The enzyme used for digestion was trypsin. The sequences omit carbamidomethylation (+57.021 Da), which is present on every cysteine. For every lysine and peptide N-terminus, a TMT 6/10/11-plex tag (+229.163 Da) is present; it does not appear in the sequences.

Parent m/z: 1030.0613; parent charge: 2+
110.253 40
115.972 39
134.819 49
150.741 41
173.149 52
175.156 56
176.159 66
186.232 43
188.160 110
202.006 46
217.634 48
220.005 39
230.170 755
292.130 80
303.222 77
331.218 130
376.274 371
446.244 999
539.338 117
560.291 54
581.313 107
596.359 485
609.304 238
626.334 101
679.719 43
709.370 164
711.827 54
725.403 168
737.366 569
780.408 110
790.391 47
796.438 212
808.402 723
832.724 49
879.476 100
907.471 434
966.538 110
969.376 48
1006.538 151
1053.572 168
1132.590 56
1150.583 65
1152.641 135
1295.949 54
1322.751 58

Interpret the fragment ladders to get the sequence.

A precursor at m/z 1030.0613 with charge 2+ means a neutral mass of 2058.108 Da.

y fragments, read from the C-terminus, starting with one water and one proton (19.018):
y1 376.274: +357.256 = K(+229.16)
y2 539.338: +163.064 = Y
y3 596.359: +57.021 = G
y4 725.403: +129.044 = E
y5 796.438: +71.035 = A
y7 966.538: +170.100 = a gap that may be A + V, or G + L/I (this step gives no order)
y8 1053.572: +87.034 = S
y9 1152.641: +99.069 = V
y11 1322.751: +170.110 = a gap that may be A + V, or G + L/I (this step gives no order)
Whole peptide (MH+) minus the last y ion: 736.36 = a gap, not read here

b series from the N-terminal end, starting value H+ (1.007):
b1 331.218: +330.211 = T with the terminal +229.16
b2 446.244: +115.026 = D
b3 609.304: +163.060 = Y
b4 737.366: +128.062 = Q
b5 808.402: +71.036 = A
b6 907.471: +99.069 = V
b7 1006.538: +99.067 = V
b9 1150.583: +144.045 = a gap that may be G + S (this step gives no order)

Joining the ladders at b 1150.583 and y 966.538: 57.00 = G
Joining the ladders at b 1150.583 and y 796.438: 113.10 = L/I

Match = TDYQAVVSGIAEGYK, mass (calc.) = 2058.104 Da. The ladders do not distinguish L from I.

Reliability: 0.99
Interpreted peaks: 376.274 (y1) | 539.338 (y2) | 596.359 (y3) | 725.403 (y4) | 796.438 (y5) | 966.538 (y7) | 1053.572 (y8) | 1152.641 (y9) | 1322.751 (y11) | 331.218 (b1) | 446.244 (b2) | 609.304 (b3) | 737.366 (b4) | 808.402 (b5) | 907.471 (b6) | 1006.538 (b7) | 1150.583 (b9) | 790.391 (b5-H2O) | 1132.590 (b9-H2O) | 303.222 (a1) | 581.313 (a3) | 709.370 (a4) | 780.408 (a5) | 879.476 (a6) | 292.130 (int(YQ)) | 230.170 (tag ion)